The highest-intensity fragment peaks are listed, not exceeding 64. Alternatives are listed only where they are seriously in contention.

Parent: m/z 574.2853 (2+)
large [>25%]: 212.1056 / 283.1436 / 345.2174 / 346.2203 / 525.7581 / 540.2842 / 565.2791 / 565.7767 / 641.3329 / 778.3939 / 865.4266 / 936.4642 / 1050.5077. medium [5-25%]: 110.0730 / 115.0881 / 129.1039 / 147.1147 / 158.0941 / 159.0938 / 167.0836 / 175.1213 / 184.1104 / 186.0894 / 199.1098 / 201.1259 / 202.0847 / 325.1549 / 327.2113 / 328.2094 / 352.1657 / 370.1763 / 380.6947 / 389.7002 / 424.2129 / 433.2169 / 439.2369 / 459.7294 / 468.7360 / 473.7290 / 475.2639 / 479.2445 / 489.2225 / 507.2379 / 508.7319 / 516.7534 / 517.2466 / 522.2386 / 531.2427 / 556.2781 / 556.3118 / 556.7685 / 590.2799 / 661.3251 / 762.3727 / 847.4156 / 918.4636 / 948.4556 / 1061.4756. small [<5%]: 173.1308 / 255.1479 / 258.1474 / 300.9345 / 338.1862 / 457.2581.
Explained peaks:
  175.1213 y1
  338.1862 y2
  439.2369 y3
  540.2842 y4
  641.3329 y5
  778.3939 y6
  389.7002 y6(2+)
  865.4266 y7
  433.2169 y7(2+)
  936.4642 y8
  468.7360 y8(2+)
  1050.5077 y9
  525.7581 y9(2+)
  212.1056 b2
  283.1436 b3
  370.1763 b4
  507.2379 b5
  158.0941 y1-17
  380.6947 y6-18(2+)
  847.4156 y7-18
  424.2129 y7-18(2+)
  459.7294 y8-18(2+)
  516.7534 y9-18(2+)
  517.2466 y9-17(2+)
  352.1657 b4-18
  489.2225 b5-18
  590.2799 b6-18
  184.1104 a2
  255.1479 a3
  479.2445 a5
  565.2791 p-18(2+)
  565.7767 p-17(2+)
  186.0894 NA internal
  110.0730 Imm-H
Likeliest peptide: PNASHTTTYR (0.99)
Mods: none
Theoretical neutral mass: 1146.5418 Da
Precursor error: +12.4 ppm
Bond coverage: 9 of 9

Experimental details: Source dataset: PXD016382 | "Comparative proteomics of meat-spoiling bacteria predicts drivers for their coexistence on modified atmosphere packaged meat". The sample: material: bacterial cells; medium: meat simulation medium; time: exponential growth phase. Digestion: trypsin. Spectra from Q Exactive HF-X, fragmentation method HCD.